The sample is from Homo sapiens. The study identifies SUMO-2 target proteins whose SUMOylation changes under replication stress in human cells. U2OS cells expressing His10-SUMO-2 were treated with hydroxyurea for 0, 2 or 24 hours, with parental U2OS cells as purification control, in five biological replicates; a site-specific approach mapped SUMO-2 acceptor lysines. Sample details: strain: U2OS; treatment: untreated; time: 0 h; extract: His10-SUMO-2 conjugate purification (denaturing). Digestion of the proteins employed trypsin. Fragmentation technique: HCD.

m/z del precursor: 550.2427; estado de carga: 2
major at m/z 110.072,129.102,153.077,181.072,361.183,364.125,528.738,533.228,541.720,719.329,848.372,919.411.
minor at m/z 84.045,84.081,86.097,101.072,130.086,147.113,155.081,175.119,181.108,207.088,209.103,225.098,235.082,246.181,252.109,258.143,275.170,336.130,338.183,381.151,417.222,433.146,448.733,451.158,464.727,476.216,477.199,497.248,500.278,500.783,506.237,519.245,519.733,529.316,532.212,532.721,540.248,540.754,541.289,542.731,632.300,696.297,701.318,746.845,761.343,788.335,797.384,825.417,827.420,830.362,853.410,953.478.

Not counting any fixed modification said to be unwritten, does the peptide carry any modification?
Yes, it carries carbamylation on the N-terminus.

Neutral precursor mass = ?
1098.471 Da; that is (m/z − 1.00728) times 2.

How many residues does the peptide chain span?
Peptide length = 10 residues.

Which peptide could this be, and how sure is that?
1. [+43.0058]-HAESVGDGER [firm, 99%]

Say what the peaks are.
- Imm-H, 110.072
- y9, 919.411
- y7, 719.329
- b1, 181.072
- y5, 533.228
- y3, 361.183
- y8, 848.372
- a1, 153.077
- y1, 175.119
- b2, 252.109
- y6, 632.300
- Imm-E-H2O, 84.045
- y8-H2O, 830.362
- b3, 381.151
- y7-H2O, 701.318

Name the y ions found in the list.
y1, y3, y5, y6, y7, y8 and y9.

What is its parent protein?
Alpha-2-macroglobulin receptor-associated protein (LRPAP1, P30533), residues 307 to 316.

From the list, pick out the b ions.
b1, b2 and b3.